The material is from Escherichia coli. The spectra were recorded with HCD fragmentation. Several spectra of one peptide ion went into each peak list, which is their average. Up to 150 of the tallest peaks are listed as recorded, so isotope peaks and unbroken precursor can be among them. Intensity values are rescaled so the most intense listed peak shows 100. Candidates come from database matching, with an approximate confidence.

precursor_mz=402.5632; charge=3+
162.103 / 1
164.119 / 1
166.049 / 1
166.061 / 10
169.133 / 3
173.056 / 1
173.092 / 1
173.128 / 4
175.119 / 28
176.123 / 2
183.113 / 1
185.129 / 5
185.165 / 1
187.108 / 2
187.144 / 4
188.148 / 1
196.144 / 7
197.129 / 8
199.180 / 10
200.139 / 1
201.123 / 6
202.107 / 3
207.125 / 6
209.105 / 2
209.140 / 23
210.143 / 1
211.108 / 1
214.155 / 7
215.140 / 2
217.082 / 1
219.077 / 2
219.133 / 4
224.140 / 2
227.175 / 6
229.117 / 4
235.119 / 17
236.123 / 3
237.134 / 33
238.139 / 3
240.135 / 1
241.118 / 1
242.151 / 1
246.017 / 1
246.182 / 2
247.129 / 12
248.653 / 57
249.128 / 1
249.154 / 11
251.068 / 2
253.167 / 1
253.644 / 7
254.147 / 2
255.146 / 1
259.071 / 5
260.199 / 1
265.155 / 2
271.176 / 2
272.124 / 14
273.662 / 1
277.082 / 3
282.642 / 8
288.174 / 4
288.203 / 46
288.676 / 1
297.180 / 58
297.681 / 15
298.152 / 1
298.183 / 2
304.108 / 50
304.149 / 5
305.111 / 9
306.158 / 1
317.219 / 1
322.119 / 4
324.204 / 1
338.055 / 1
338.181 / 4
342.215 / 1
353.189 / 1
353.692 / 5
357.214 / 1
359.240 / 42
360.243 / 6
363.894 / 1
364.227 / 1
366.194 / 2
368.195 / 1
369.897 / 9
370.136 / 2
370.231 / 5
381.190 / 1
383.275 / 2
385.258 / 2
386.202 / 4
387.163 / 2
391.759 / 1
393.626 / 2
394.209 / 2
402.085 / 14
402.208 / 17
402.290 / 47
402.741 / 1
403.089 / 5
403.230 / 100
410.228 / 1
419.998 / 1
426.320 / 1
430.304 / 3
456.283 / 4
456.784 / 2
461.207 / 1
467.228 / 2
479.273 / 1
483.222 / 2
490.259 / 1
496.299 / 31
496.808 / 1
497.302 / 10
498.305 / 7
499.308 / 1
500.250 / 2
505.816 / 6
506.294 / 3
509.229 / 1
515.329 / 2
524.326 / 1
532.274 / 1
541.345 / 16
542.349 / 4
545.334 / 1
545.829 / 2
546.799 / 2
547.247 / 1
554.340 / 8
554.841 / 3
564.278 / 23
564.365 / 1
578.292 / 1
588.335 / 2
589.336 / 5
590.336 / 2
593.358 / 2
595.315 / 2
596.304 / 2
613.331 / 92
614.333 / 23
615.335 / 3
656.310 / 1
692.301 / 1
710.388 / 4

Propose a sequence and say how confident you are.
IIRDDPHALR (almost certain)

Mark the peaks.
175.119: y1 +R, 288.203: y2 +L, 359.240: y3 +A, 496.299: y4 +H, 248.653: y4++, 593.358: y5 +P, 297.180: y5++, 490.259: y8++ +RDD, 546.799: y9++ +I, 227.175: b2 +II, 383.275: b3 +R, 613.331: b5 +DD, 710.388: b6 +P, 271.176: y2-NH3, 342.215: y3-NH3, 479.273: y4-NH3, 595.315: b5-H2O, 596.304: b5-NH3, 199.180: a2, 185.129: int AL, 207.125: int PH-CO, 209.105: int HA, 235.119: int PH, 306.158: int PHA, 387.163: int RDD, 500.250: int IRDD, 176.123: y1 13C, 236.123: int PH 13C, 249.154: y4++ 13C, 297.681: y5++ 13C, 298.183: y5++ 13C2, 360.243: y3 13C, 497.302: y4 13C, 498.305: y4 13C2, 499.308: y4 13C3, 614.333: b5 13C, 615.335: b5 13C2

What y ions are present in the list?
y1, y2, y3, y4, y5, y8 and y9.

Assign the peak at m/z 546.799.
Assignment for m/z 546.799: y9++, i.e. the last 9 residues (IRDDPHALR), charge 2+.